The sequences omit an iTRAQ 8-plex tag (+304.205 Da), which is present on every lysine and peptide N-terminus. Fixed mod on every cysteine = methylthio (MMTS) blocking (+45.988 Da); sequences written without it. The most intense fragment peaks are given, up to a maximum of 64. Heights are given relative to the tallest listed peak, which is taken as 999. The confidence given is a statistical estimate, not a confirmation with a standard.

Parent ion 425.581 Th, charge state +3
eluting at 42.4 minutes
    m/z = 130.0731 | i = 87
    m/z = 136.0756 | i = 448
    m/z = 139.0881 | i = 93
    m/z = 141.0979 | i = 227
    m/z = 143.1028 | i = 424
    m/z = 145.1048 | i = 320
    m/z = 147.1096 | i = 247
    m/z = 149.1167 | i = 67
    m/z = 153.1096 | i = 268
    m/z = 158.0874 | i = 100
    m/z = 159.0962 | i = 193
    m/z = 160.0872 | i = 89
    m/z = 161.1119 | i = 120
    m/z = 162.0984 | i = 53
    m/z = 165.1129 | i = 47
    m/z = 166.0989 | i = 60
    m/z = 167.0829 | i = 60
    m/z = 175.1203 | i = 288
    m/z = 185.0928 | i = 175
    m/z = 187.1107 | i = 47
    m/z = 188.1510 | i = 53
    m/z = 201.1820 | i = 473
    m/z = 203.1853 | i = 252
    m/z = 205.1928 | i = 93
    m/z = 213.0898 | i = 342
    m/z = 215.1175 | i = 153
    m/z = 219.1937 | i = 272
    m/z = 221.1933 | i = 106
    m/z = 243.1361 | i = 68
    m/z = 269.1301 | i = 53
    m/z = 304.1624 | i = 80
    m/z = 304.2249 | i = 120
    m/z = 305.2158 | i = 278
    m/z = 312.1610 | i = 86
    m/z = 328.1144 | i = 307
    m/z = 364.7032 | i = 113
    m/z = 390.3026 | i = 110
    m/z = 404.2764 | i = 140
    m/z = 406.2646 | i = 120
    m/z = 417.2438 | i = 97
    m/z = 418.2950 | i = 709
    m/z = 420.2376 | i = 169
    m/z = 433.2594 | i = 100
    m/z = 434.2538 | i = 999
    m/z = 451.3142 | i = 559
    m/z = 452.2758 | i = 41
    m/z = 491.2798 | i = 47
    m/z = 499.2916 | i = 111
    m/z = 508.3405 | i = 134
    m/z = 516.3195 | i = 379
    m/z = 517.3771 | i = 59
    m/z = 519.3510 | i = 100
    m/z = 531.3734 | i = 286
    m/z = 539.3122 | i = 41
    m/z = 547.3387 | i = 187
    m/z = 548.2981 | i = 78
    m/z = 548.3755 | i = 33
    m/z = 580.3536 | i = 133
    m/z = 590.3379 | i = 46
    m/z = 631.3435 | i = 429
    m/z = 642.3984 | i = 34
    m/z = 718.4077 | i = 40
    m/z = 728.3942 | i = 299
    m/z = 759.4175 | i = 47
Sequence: ELPDVLER - secure, 99%
Modified residues: only the fixed ones
Chemical formula: C49[13C]7H95N14[15N]O18
Matched intensity: 30%
Bonds covered: 7 of 7
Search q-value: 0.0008
From protein: Prolyl endopeptidase (PREP, P48147)
Organism: Homo sapiens
Measured neutral mass: 1273.721 Da
Residues whose order the peaks leave open: none
Peak labels: 434.2538 [b1+], 631.3435 [y5+], 516.3195 [y4+], 728.3942 [y6+], 175.1203 [y1+], 305.2158 [intact tag], 547.3387 [b2+], 406.2646 [a1+], 364.7032 [y6++], 499.2916 [y4-NH3+], 519.3510 [a2+], 417.2438 [y3+], 304.1624 [y2+], 759.4175 [b4+]

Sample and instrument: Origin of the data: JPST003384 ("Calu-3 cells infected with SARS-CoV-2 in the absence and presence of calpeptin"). The sample was obtained from Homo sapiens. Recorded for this sample: strain: Calu-3; material: cells. Digest: trypsin. Spectrometer: TripleTOF 5600.